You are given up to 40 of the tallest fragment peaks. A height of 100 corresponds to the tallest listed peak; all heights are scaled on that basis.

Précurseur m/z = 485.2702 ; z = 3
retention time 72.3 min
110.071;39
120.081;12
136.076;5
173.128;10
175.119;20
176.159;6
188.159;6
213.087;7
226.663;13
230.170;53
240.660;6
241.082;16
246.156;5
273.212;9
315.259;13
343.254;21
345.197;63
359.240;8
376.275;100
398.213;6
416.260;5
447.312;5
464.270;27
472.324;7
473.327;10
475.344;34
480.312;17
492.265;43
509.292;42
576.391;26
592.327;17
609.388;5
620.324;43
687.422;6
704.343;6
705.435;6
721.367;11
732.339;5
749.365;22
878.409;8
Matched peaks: 376.275 is y1 +K[+229.1629] | 475.344 is y2 +V | 576.391 is y3 +T | 705.435 is y4 +E | 345.197 is b1 +[+229.1629]-D | 492.265 is b2 +F | 620.324 is b3 +Q | 749.365 is b4 +E | 878.409 is b5 +E | 687.422 is y4-H2O | 732.339 is b4-NH3 | 464.270 is a2 | 592.327 is a3 | 721.367 is a4 | 120.081 is imm(F) | 230.170 is tag ion
Hits:
1. [+229.1629]-DFQEETVK[+229.1629], probability 0.99
Formula: C59[13C]8H106N12[15N]2O21; Calculated mass: 1452.7866 Da; Precursor error: +1.5 ppm; Intensity explained: 62%; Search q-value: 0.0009; From protein: La-related protein 1 (LARP1, Q6PKG0); Residues: 973-980; Taxon: Homo sapiens; Measured neutral mass: 1452.789 Da

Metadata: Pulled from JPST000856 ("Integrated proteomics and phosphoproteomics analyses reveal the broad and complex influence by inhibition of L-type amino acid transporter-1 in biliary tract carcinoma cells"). The sample originates from Homo sapiens. Conditions of this sample: strain: KKU-213; material: biliary tract cancer cells; extract: whole proteome. The proteins underwent trypsin digestion. Mass spectrometer: Q Exactive.